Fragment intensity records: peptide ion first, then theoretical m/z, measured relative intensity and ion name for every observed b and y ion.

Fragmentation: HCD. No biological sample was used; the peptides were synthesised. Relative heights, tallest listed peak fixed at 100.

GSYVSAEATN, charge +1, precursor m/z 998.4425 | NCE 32
133.061 39 y1
145.061 4 b2
234.108 80 y2
305.146 31 y3
308.124 100 b3
407.193 37 b4
434.188 14 y4
494.225 22 b5
505.225 14 y5
565.262 18 b6
592.257 6 y6
694.304 12 b7
765.341 6 b8

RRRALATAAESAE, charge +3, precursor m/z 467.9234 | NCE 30
148.060 100 y1
219.098 40 y2
306.130 4 y3
448.780 15 b8^2
484.299 43 b9^2
548.820 85 b10^2
592.336 36 b11^2
627.855 74 b12^2

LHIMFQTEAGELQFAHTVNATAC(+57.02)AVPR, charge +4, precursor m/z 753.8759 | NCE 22
251.150 6 b2
272.172 37 y2
301.658 26 y5^2
337.176 23 y6^2
371.240 9 y3
387.700 29 y7^2
442.277 40 y4
480.240 11 y9^2
500.750 26 b8^2
536.268 9 b9^2
602.308 100 y5
629.300 34 b11^2
642.343 9 b5
648.828 6 y12^2
673.345 63 y6
685.842 23 b12^2
723.358 23 b19^3
747.037 83 b20^3
748.367 43 y21^3
749.872 100 b13^2
757.880 37 y14^2
770.402 20 b6
774.393 49 y7
780.720 29 b21^3
821.910 51 y15^2
845.430 11 y8
871.449 9 b7
878.452 46 y16^2
942.973 11 y17^2
959.473 43 y9
971.484 83 y18^2
1000.492 29 b8
1007.002 74 y19^2
1027.512 46 b18^2
1071.529 29 b9
1084.533 49 b19^2
1120.052 26 b20^2
1122.047 11 y21^2
1170.576 11 b21^2
1206.094 29 b22^2

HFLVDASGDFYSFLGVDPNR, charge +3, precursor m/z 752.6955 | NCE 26
175.119 7 y1
386.215 37 y3
497.287 7 b4
501.242 26 y4
545.254 11 b10^2
600.310 19 y5
626.785 11 b11^2
657.331 100 y6
670.301 11 b12^2
683.351 7 b6
770.416 37 y7
917.484 19 y8
942.432 30 b9
1004.516 22 y9
1089.500 26 b10
1167.579 7 y10
1252.563 7 b11
1339.595 7 b12

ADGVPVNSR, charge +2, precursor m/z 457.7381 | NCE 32
175.119 7 y1
187.071 12 b2
244.093 29 b3
286.661 9 y5^2
343.161 1 b4
376.194 4 y3
475.262 5 y4
572.315 100 y5
728.405 7 y7

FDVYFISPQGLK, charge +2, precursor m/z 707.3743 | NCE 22
147.113 6 y1
260.197 1 y2
263.103 39 b2
317.218 7 y3
362.171 67 b3
445.277 2 y4
525.234 29 b4
526.792 5 y9^2
542.330 32 y5
576.327 11 y10^2
629.362 100 y6
672.303 29 b5
742.446 78 y7
785.387 20 b6
872.419 6 b7
889.514 85 y8
1052.578 59 y9
1097.530 1 b9
1151.646 11 y10
1266.673 2 y11
1267.636 4 b11

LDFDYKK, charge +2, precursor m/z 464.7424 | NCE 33
147.113 25 y1
229.118 51 b2
275.208 58 y2
350.687 16 y5^2
376.187 1 b3
408.200 8 y6^2
438.271 72 y3
491.214 4 b4
553.298 42 y4
700.366 77 y5
815.393 100 y6

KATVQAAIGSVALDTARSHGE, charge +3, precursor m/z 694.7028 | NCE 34
148.060 28 y1
200.139 14 b2
205.082 14 y2
300.179 9 b6^2
301.187 6 b3
335.698 17 b7^2
342.141 12 y3
379.183 13 y7^2
392.240 10 b8^2
400.255 9 b4
420.751 8 b9^2
429.173 8 y4
436.696 10 y8^2
464.267 9 b10^2
493.239 15 y9^2
528.314 10 b5
528.757 18 y10^2
578.291 8 y11^2
585.274 13 y5
599.351 22 b6
621.807 6 y12^2
650.318 13 y13^2
656.311 22 y6
670.388 55 b7
706.860 5 y14^2
742.379 8 y15^2
757.359 69 y7
777.897 8 y16^2
783.472 21 b8
840.494 21 b9
841.926 6 y17^2
870.984 4 b18^2
872.386 100 y8
891.461 8 y18^2
927.526 38 b10
977.503 4 y20^2
985.470 62 y9
1026.594 9 b11
1056.507 78 y10
1097.631 13 b12
1155.575 10 y11
1242.607 8 y12
1299.629 22 y13
1412.713 5 y14

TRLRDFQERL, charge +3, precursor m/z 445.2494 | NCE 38
132.102 16 y1
258.156 29 b2
264.174 22 b4^2
288.203 33 y2
321.688 100 b5^2
371.240 14 b3
395.222 21 b6^2
417.246 40 y3
459.251 31 b7^2
482.254 97 y7^2
523.773 36 b8^2
538.796 49 y8^2
545.304 47 y4
601.823 3 b9^2
642.368 4 b5
692.373 38 y5
807.400 15 y6
1046.538 2 b8

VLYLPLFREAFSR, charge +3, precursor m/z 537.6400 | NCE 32
213.160 11 b2
376.223 3 b3
480.257 2 y4
561.806 35 y9^2
618.348 16 y10^2
699.880 100 y11^2
756.422 17 y12^2

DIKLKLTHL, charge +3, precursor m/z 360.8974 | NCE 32
132.102 31 y1
229.118 14 b2
269.161 100 y2
306.197 7 y5^2
357.213 4 b3
362.739 5 y6^2
370.208 64 y3
426.787 37 y7^2
470.297 13 b4
483.293 35 y4
611.388 55 y5
724.472 34 y6
852.567 4 y7